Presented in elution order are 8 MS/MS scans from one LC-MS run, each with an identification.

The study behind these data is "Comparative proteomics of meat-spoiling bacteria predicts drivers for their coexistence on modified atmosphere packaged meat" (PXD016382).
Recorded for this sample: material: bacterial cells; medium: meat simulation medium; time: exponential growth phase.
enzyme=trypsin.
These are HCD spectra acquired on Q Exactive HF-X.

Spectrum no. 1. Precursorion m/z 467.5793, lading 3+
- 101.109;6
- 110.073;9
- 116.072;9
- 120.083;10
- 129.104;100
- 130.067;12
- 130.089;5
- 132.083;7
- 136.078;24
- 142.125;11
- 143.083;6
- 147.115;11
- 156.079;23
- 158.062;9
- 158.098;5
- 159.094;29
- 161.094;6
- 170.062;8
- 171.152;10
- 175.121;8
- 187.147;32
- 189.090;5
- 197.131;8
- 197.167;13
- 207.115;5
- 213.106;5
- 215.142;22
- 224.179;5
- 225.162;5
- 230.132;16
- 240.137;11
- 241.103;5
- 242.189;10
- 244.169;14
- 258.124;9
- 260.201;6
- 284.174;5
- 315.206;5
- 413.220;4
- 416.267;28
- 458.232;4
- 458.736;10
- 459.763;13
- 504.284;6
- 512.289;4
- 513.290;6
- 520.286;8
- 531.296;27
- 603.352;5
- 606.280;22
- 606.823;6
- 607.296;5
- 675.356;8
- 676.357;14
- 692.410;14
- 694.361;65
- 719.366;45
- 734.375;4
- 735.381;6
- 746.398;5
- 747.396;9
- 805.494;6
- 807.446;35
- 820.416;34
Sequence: STAATHSDQLEIK, probable
Matched intensity: 5%; Observed mass: 1399.716 Da; Order not fixed by the main ion series: S1-T2, A3-E11
Peak labels:
- 101.109;6 <?>
- 110.073;9 <imm(H)>
- 116.072;9 <?>
- 120.083;10 <?>
- 129.104;100 <?>
- 130.067;12 <?>
- 130.089;5 <y1-NH3+>
- 132.083;7 <?>
- 136.078;24 <?>
- 142.125;11 <?>
- 143.083;6 <?>
- 147.115;11 <y1+>
- 156.079;23 <?>
- 158.062;9 <?>
- 158.098;5 <?>
- 159.094;29 <?>
- 161.094;6 <a2+>
- 170.062;8 <?>
- 171.152;10 <?>
- 175.121;8 <?>
- 187.147;32 <?>
- 189.090;5 <b2+>
- 197.131;8 <?>
- 197.167;13 <?>
- 207.115;5 <?>
- 213.106;5 <?>
- 215.142;22 <?>
- 224.179;5 <?>
- 225.162;5 <?>
- 230.132;16 <?>
- 240.137;11 <?>
- 241.103;5 <?>
- 242.189;10 <?>
- 244.169;14 <?>
- 258.124;9 <?>
- 260.201;6 <y2+>
- 284.174;5 <?>
- 315.206;5 <?>
- 413.220;4 <?>
- 416.267;28 <?>
- 458.232;4 <?>
- 458.736;10 <?>
- 459.763;13 <?>
- 504.284;6 <?>
- 512.289;4 <?>
- 513.290;6 <?>
- 520.286;8 <?>
- 531.296;27 <?>
- 603.352;5 <?>
- 606.280;22 <?>
- 606.823;6 <y11++>
- 607.296;5 <?>
- 675.356;8 <?>
- 676.357;14 <?>
- 692.410;14 <?>
- 694.361;65 <?>
- 719.366;45 <?>
- 734.375;4 <?>
- 735.381;6 <?>
- 746.398;5 <?>
- 747.396;9 <?>
- 805.494;6 <?>
- 807.446;35 <?>
- 820.416;34 <?>

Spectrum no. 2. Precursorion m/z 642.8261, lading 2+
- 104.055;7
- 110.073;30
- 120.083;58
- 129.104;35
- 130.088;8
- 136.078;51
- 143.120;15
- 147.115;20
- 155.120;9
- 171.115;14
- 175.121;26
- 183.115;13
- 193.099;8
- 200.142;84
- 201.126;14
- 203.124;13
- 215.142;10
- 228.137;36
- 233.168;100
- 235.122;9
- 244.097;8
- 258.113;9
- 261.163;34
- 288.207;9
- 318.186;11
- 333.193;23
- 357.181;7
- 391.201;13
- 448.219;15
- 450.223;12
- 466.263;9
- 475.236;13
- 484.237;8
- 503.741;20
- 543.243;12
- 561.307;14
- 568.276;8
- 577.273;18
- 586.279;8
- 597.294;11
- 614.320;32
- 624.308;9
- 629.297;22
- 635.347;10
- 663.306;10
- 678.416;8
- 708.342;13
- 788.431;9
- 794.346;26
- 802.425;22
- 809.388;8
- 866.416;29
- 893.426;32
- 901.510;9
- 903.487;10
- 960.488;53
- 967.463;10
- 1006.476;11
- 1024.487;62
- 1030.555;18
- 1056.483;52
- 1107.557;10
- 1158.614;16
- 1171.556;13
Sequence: IFGTGTM[Oxidation]LDSAR, secure
Matched intensity: 42%; Observed mass: 1283.638 Da; Order not fixed by the main ion series: S10-A11
Peak labels:
- 104.055;7 <imm(M)>
- 110.073;30 <?>
- 120.083;58 <imm(F)>
- 129.104;35 <?>
- 130.088;8 <?>
- 136.078;51 <?>
- 143.120;15 <?>
- 147.115;20 <?>
- 155.120;9 <?>
- 171.115;14 <?>
- 175.121;26 <y1+>
- 183.115;13 <?>
- 193.099;8 <?>
- 200.142;84 <?>
- 201.126;14 <?>
- 203.124;13 <?>
- 215.142;10 <?>
- 228.137;36 <?>
- 233.168;100 <a2+>
- 235.122;9 <?>
- 244.097;8 <?>
- 258.113;9 <?>
- 261.163;34 <b2+>
- 288.207;9 <?>
- 318.186;11 <b3+>
- 333.193;23 <y3+>
- 357.181;7 <?>
- 391.201;13 <?>
- 448.219;15 <y4+>
- 450.223;12 <?>
- 466.263;9 <?>
- 475.236;13 <?>
- 484.237;8 <y9++>
- 503.741;20 <y10-H2O++>
- 543.243;12 <?>
- 561.307;14 <y5+>
- 568.276;8 <?>
- 577.273;18 <y11-H2O++>
- 586.279;8 <y11++>
- 597.294;11 <?>
- 614.320;32 <?>
- 624.308;9 <?>
- 629.297;22 <?>
- 635.347;10 <?>
- 663.306;10 <?>
- 678.416;8 <?>
- 708.342;13 <y6+>
- 788.431;9 <?>
- 794.346;26 <?>
- 802.425;22 <?>
- 809.388;8 <y7+>
- 866.416;29 <y8+>
- 893.426;32 <?>
- 901.510;9 <?>
- 903.487;10 <?>
- 960.488;53 <y10-CH4SO+>
- 967.463;10 <y9+>
- 1006.476;11 <y10-H2O+>
- 1024.487;62 <y10+>
- 1030.555;18 <?>
- 1056.483;52 <?>
- 1107.557;10 <y11-CH4SO+>
- 1158.614;16 <?>
- 1171.556;13 <y11+>
Likely co-fragmented peptide: NIYVMTEEER, 2+, precursor 642.31. Ions: b2+ 228.137, b3+ 391.201, y5+ 663.306, y6+ 794.346, y8+ 1056.483

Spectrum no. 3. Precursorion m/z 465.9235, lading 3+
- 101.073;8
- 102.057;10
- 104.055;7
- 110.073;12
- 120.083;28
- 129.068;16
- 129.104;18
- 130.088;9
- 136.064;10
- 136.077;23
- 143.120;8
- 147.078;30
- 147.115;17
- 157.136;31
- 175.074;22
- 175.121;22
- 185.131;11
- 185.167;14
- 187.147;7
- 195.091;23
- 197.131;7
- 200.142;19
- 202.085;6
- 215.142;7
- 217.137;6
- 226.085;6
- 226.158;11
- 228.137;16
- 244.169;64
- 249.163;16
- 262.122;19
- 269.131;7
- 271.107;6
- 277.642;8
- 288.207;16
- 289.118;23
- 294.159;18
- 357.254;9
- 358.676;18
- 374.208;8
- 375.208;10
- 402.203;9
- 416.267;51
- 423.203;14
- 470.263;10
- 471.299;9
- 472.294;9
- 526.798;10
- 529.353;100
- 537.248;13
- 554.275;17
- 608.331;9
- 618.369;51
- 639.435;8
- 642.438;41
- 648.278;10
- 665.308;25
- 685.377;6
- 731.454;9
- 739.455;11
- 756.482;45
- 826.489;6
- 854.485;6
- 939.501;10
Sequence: GHVENQIFNLPK, secure
Matched intensity: 34%; Observed mass: 1394.749 Da; Order not fixed by the main ion series: G1-H2
Peak labels:
- 101.073;8 <imm(Q)>
- 102.057;10 <imm(E)>
- 104.055;7 <?>
- 110.073;12 <imm(H)>
- 120.083;28 <imm(F)>
- 129.068;16 <?>
- 129.104;18 <y1-H2O+>
- 130.088;9 <y1-NH3+>
- 136.064;10 <?>
- 136.077;23 <?>
- 143.120;8 <?>
- 147.078;30 <?>
- 147.115;17 <y1+>
- 157.136;31 <?>
- 175.074;22 <?>
- 175.121;22 <?>
- 185.131;11 <?>
- 185.167;14 <?>
- 187.147;7 <?>
- 195.091;23 <b2+>
- 197.131;7 <?>
- 200.142;19 <?>
- 202.085;6 <?>
- 215.142;7 <?>
- 217.137;6 <?>
- 226.085;6 <?>
- 226.158;11 <y2-H2O+>
- 228.137;16 <?>
- 244.169;64 <y2+>
- 249.163;16 <?>
- 262.122;19 <?>
- 269.131;7 <b5++>
- 271.107;6 <?>
- 277.642;8 <?>
- 288.207;16 <?>
- 289.118;23 <?>
- 294.159;18 <b3+>
- 357.254;9 <y3+>
- 358.676;18 <?>
- 374.208;8 <?>
- 375.208;10 <internal-IFN>
- 402.203;9 <?>
- 416.267;51 <?>
- 423.203;14 <b4+>
- 470.263;10 <?>
- 471.299;9 <y4+>
- 472.294;9 <?>
- 526.798;10 <?>
- 529.353;100 <?>
- 537.248;13 <b5+>
- 554.275;17 <?>
- 608.331;9 <?>
- 618.369;51 <y5+>
- 639.435;8 <?>
- 642.438;41 <?>
- 648.278;10 <b6-NH3+>
- 665.308;25 <b6+>
- 685.377;6 <?>
- 731.454;9 <y6+>
- 739.455;11 <?>
- 756.482;45 <?>
- 826.489;6 <?>
- 854.485;6 <?>
- 939.501;10 <?>

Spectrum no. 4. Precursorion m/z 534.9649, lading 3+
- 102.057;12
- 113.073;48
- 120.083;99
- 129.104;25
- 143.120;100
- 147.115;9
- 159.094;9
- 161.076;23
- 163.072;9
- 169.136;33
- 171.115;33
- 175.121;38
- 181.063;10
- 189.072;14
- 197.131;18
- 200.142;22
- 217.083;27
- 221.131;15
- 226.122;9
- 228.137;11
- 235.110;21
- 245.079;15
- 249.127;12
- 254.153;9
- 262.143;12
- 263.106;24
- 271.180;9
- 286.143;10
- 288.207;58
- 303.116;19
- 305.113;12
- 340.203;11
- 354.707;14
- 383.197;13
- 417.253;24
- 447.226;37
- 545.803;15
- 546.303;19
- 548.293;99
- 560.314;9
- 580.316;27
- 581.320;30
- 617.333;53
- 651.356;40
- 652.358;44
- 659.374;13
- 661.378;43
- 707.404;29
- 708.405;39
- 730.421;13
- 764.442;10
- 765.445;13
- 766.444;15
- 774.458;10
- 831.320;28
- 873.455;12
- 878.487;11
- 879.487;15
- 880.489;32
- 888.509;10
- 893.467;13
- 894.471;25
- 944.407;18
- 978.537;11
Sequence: GIDPNKFTIGIGQDK, probable
Matched intensity: 30%; Observed mass: 1601.873 Da; Order not fixed by the main ion series: G1-I2, N5-K6, F7-T8, G12-Q13
Peak labels:
- 102.057;12 <?>
- 113.073;48 <?>
- 120.083;99 <imm(F)>
- 129.104;25 <y1-H2O+>
- 143.120;100 <a2+>
- 147.115;9 <y1+>
- 159.094;9 <?>
- 161.076;23 <?>
- 163.072;9 <?>
- 169.136;33 <?>
- 171.115;33 <b2+>
- 175.121;38 <?>
- 181.063;10 <?>
- 189.072;14 <?>
- 197.131;18 <?>
- 200.142;22 <?>
- 217.083;27 <?>
- 221.131;15 <?>
- 226.122;9 <?>
- 228.137;11 <internal-GIG>
- 235.110;21 <?>
- 245.079;15 <?>
- 249.127;12 <?>
- 254.153;9 <?>
- 262.143;12 <y2+>
- 263.106;24 <?>
- 271.180;9 <?>
- 286.143;10 <b3+>
- 288.207;58 <?>
- 303.116;19 <?>
- 305.113;12 <?>
- 340.203;11 <internal-PNK>
- 354.707;14 <?>
- 383.197;13 <b4+>
- 417.253;24 <?>
- 447.226;37 <y4+>
- 545.803;15 <?>
- 546.303;19 <?>
- 548.293;99 <?>
- 560.314;9 <y5+>
- 580.316;27 <?>
- 581.320;30 <?>
- 617.333;53 <y6+>
- 651.356;40 <?>
- 652.358;44 <?>
- 659.374;13 <y12++>
- 661.378;43 <?>
- 707.404;29 <?>
- 708.405;39 <?>
- 730.421;13 <y7+>
- 764.442;10 <?>
- 765.445;13 <?>
- 766.444;15 <?>
- 774.458;10 <?>
- 831.320;28 <?>
- 873.455;12 <b8+>
- 878.487;11 <?>
- 879.487;15 <?>
- 880.489;32 <?>
- 888.509;10 <?>
- 893.467;13 <?>
- 894.471;25 <?>
- 944.407;18 <?>
- 978.537;11 <y9+>
Likely co-fragmented peptide: GMNLAYELR, 2+, precursor 533.78. Ions: y1+ 175.121, b2+ 189.072, y2+ 288.207, b3+ 303.116, y3+ 417.253, y4+ 580.316, y5+ 651.356, y6+ 764.442, y7+ 878.487

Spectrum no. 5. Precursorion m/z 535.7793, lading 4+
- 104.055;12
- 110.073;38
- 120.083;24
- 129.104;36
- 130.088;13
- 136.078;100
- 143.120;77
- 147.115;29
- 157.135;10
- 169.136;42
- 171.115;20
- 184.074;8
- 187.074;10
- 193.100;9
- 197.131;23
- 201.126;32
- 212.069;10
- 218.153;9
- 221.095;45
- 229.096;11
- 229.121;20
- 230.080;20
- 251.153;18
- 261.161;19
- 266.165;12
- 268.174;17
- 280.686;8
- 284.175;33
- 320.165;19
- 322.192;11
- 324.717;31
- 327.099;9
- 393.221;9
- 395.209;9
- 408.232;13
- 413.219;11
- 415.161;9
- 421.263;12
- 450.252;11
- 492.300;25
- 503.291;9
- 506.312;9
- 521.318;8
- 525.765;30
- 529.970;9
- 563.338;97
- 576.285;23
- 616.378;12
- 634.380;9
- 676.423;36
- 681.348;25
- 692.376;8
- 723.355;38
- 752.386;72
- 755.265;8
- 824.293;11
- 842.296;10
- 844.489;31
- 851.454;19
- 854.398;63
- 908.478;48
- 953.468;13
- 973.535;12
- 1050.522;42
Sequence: GLLHAAIADNNPVMFYEHK, secure
Matched intensity: 62%; Observed mass: 2139.088 Da; Order not fixed by the main ion series: G1-L2, L3-H4, A8-N11
Peak labels:
- 104.055;12 <imm(M)>
- 110.073;38 <imm(H)>
- 120.083;24 <imm(F)>
- 129.104;36 <y1-H2O+>
- 130.088;13 <y1-NH3+>
- 136.078;100 <imm(Y)>
- 143.120;77 <a2+>
- 147.115;29 <y1+>
- 157.135;10 <?>
- 169.136;42 <internal-PV-CO>
- 171.115;20 <b2+>
- 184.074;8 <?>
- 187.074;10 <internal-AD>
- 193.100;9 <?>
- 197.131;23 <internal-PV>
- 201.126;32 <?>
- 212.069;10 <?>
- 218.153;9 <?>
- 221.095;45 <?>
- 229.096;11 <internal-NN>
- 229.121;20 <?>
- 230.080;20 <internal-DN>
- 251.153;18 <internal-LH>
- 261.161;19 <?>
- 266.165;12 <y2-H2O+>
- 268.174;17 <?>
- 280.686;8 <?>
- 284.175;33 <y2+>
- 320.165;19 <?>
- 322.192;11 <internal-LHA>
- 324.717;31 <?>
- 327.099;9 <?>
- 393.221;9 <?>
- 395.209;9 <y3-H2O+>
- 408.232;13 <?>
- 413.219;11 <y3+>
- 415.161;9 <internal-ADNN>
- 421.263;12 <b4+>
- 450.252;11 <?>
- 492.300;25 <b5+>
- 503.291;9 <?>
- 506.312;9 <?>
- 521.318;8 <?>
- 525.765;30 <y8++>
- 529.970;9 <?>
- 563.338;97 <b6+>
- 576.285;23 <y4+>
- 616.378;12 <?>
- 634.380;9 <?>
- 676.423;36 <b7+>
- 681.348;25 <?>
- 692.376;8 <?>
- 723.355;38 <y5+>
- 752.386;72 <?>
- 755.265;8 <?>
- 824.293;11 <?>
- 842.296;10 <?>
- 844.489;31 <?>
- 851.454;19 <?>
- 854.398;63 <y6+>
- 908.478;48 <?>
- 953.468;13 <y7+>
- 973.535;12 <?>
- 1050.522;42 <y8+>
Likely co-fragmented peptide: YGVAC[Carbamidomethyl]LFNK, 2+, precursor 536.28. Ions: b2+ 221.095, y2+ 261.161, b3+ 320.165, y3+ 408.232, y4+ 521.318, y5+ 681.348, y6+ 752.386, y7+ 851.454, y8+ 908.478

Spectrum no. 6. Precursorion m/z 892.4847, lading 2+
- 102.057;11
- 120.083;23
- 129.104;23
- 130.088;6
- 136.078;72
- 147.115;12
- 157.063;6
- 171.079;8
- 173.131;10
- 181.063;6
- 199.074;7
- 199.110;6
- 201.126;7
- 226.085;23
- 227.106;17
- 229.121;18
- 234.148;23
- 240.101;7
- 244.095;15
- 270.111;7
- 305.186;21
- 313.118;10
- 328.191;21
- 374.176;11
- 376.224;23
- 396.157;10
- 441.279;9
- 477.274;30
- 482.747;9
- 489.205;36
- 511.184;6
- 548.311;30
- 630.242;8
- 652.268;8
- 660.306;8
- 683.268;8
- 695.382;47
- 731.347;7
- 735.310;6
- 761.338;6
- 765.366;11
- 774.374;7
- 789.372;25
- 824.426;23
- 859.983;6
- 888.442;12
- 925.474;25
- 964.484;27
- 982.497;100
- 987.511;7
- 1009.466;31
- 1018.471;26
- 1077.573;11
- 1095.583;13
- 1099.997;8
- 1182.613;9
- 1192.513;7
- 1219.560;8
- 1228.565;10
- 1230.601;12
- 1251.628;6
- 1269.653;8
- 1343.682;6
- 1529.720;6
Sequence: VEVLINEVVPTEEADK, probable
Matched intensity: 17%; Observed mass: 1782.955 Da; Order not fixed by the main ion series: V1-E2, N6-E7, P10-D15
Peak labels:
- 102.057;11 <imm(E)>
- 120.083;23 <?>
- 129.104;23 <y1-H2O+>
- 130.088;6 <y1-NH3+>
- 136.078;72 <?>
- 147.115;12 <y1+>
- 157.063;6 <?>
- 171.079;8 <?>
- 173.131;10 <?>
- 181.063;6 <?>
- 199.074;7 <?>
- 199.110;6 <?>
- 201.126;7 <a2+>
- 226.085;23 <?>
- 227.106;17 <?>
- 229.121;18 <b2+>
- 234.148;23 <?>
- 240.101;7 <?>
- 244.095;15 <?>
- 270.111;7 <?>
- 305.186;21 <?>
- 313.118;10 <?>
- 328.191;21 <b3+>
- 374.176;11 <?>
- 376.224;23 <?>
- 396.157;10 <?>
- 441.279;9 <b4+>
- 477.274;30 <?>
- 482.747;9 <?>
- 489.205;36 <?>
- 511.184;6 <?>
- 548.311;30 <?>
- 630.242;8 <?>
- 652.268;8 <?>
- 660.306;8 <?>
- 683.268;8 <?>
- 695.382;47 <?>
- 731.347;7 <?>
- 735.310;6 <?>
- 761.338;6 <?>
- 765.366;11 <?>
- 774.374;7 <?>
- 789.372;25 <y7+>
- 824.426;23 <?>
- 859.983;6 <?>
- 888.442;12 <y8+>
- 925.474;25 <?>
- 964.484;27 <?>
- 982.497;100 <?>
- 987.511;7 <y9+>
- 1009.466;31 <?>
- 1018.471;26 <?>
- 1077.573;11 <?>
- 1095.583;13 <?>
- 1099.997;8 <?>
- 1182.613;9 <?>
- 1192.513;7 <?>
- 1219.560;8 <?>
- 1228.565;10 <?>
- 1230.601;12 <y11+>
- 1251.628;6 <?>
- 1269.653;8 <?>
- 1343.682;6 <y12+>
- 1529.720;6 <?>
Likely co-fragmented peptide: ENSTDTATKEDGGKLPEFDYTSSLGTEFATAASK, 4+, precursor 892.93. Ions: y2+ 234.148, b2+ 244.095, y3+ 305.186, y4+ 376.224, y5+ 477.274, y6+ 548.311, y7+ 695.382, y8+ 824.426, y9+ 925.474, y10+ 982.497, y11+ 1095.583, y12+ 1182.613, b11+ 1192.513, y13+ 1269.653

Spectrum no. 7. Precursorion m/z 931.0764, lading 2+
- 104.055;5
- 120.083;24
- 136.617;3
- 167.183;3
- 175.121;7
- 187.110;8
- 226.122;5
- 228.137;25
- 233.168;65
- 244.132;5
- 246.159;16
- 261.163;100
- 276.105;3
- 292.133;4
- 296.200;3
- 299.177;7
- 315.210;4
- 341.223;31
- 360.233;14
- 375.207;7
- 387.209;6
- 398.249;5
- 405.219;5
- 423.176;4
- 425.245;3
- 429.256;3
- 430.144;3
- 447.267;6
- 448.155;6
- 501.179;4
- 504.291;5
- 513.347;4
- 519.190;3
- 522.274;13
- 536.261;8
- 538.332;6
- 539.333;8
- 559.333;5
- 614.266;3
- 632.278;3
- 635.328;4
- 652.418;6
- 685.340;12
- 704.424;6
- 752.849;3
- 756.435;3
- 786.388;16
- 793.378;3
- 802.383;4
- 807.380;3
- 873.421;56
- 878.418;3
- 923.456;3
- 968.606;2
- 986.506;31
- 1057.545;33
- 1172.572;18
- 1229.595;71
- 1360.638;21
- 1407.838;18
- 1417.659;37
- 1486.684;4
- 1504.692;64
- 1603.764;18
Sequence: LNLLPAGTLLVNEPGVIK, probable
Matched intensity: 10%; Observed mass: 1860.138 Da; Order not fixed by the main ion series: L1-N2, P5-V11, N12-E13, P14-K18
Peak labels:
- 104.055;5 <?>
- 120.083;24 <?>
- 136.617;3 <?>
- 167.183;3 <?>
- 175.121;7 <?>
- 187.110;8 <?>
- 226.122;5 <?>
- 228.137;25 <b2+>
- 233.168;65 <?>
- 244.132;5 <?>
- 246.159;16 <?>
- 261.163;100 <?>
- 276.105;3 <?>
- 292.133;4 <?>
- 296.200;3 <?>
- 299.177;7 <?>
- 315.210;4 <?>
- 341.223;31 <b3+>
- 360.233;14 <?>
- 375.207;7 <?>
- 387.209;6 <?>
- 398.249;5 <?>
- 405.219;5 <?>
- 423.176;4 <?>
- 425.245;3 <?>
- 429.256;3 <?>
- 430.144;3 <?>
- 447.267;6 <?>
- 448.155;6 <?>
- 501.179;4 <?>
- 504.291;5 <?>
- 513.347;4 <y5+>
- 519.190;3 <?>
- 522.274;13 <?>
- 536.261;8 <?>
- 538.332;6 <?>
- 539.333;8 <?>
- 559.333;5 <?>
- 614.266;3 <?>
- 632.278;3 <?>
- 635.328;4 <?>
- 652.418;6 <?>
- 685.340;12 <?>
- 704.424;6 <y14++>
- 752.849;3 <?>
- 756.435;3 <y7+>
- 786.388;16 <?>
- 793.378;3 <?>
- 802.383;4 <?>
- 807.380;3 <?>
- 873.421;56 <?>
- 878.418;3 <?>
- 923.456;3 <?>
- 968.606;2 <?>
- 986.506;31 <?>
- 1057.545;33 <?>
- 1172.572;18 <?>
- 1229.595;71 <?>
- 1360.638;21 <?>
- 1407.838;18 <y14+>
- 1417.659;37 <?>
- 1486.684;4 <?>
- 1504.692;64 <?>
- 1603.764;18 <?>

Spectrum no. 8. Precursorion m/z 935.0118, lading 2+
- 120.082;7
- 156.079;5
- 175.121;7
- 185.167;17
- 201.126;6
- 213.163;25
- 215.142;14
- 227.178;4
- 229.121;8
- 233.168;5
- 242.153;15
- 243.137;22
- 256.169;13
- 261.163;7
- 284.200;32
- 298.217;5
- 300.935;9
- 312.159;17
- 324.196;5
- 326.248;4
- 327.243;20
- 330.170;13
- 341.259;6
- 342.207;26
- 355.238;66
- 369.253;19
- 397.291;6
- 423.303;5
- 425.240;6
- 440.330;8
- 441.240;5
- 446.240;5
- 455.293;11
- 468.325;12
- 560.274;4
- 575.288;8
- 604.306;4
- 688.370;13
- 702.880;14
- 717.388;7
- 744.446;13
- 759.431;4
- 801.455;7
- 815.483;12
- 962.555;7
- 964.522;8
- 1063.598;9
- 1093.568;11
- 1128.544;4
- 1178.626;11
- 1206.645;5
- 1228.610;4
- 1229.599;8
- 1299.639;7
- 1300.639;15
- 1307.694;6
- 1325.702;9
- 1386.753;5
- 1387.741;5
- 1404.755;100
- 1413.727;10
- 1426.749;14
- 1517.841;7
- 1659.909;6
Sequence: DLTITFDTFAGTVQAIR, probable
Matched intensity: 19%; Observed mass: 1868.009 Da; Order not fixed by the main ion series: D1-L2, G11-I16
Peak labels:
- 120.082;7 <imm(F)>
- 156.079;5 <?>
- 175.121;7 <y1+>
- 185.167;17 <?>
- 201.126;6 <a2+>
- 213.163;25 <?>
- 215.142;14 <?>
- 227.178;4 <?>
- 229.121;8 <b2+>
- 233.168;5 <?>
- 242.153;15 <?>
- 243.137;22 <?>
- 256.169;13 <?>
- 261.163;7 <?>
- 284.200;32 <?>
- 298.217;5 <?>
- 300.935;9 <?>
- 312.159;17 <b3-H2O+>
- 324.196;5 <?>
- 326.248;4 <?>
- 327.243;20 <?>
- 330.170;13 <b3+>
- 341.259;6 <?>
- 342.207;26 <?>
- 355.238;66 <?>
- 369.253;19 <?>
- 397.291;6 <?>
- 423.303;5 <?>
- 425.240;6 <b4-H2O+>
- 440.330;8 <?>
- 441.240;5 <?>
- 446.240;5 <?>
- 455.293;11 <?>
- 468.325;12 <?>
- 560.274;4 <?>
- 575.288;8 <?>
- 604.306;4 <?>
- 688.370;13 <?>
- 702.880;14 <?>
- 717.388;7 <?>
- 744.446;13 <y7+>
- 759.431;4 <?>
- 801.455;7 <?>
- 815.483;12 <y8+>
- 962.555;7 <y9+>
- 964.522;8 <?>
- 1063.598;9 <y10+>
- 1093.568;11 <?>
- 1128.544;4 <?>
- 1178.626;11 <y11+>
- 1206.645;5 <?>
- 1228.610;4 <?>
- 1229.599;8 <?>
- 1299.639;7 <?>
- 1300.639;15 <?>
- 1307.694;6 <y12-H2O+>
- 1325.702;9 <y12+>
- 1386.753;5 <?>
- 1387.741;5 <?>
- 1404.755;100 <?>
- 1413.727;10 <?>
- 1426.749;14 <y13+>
- 1517.841;7 <?>
- 1659.909;6 <?>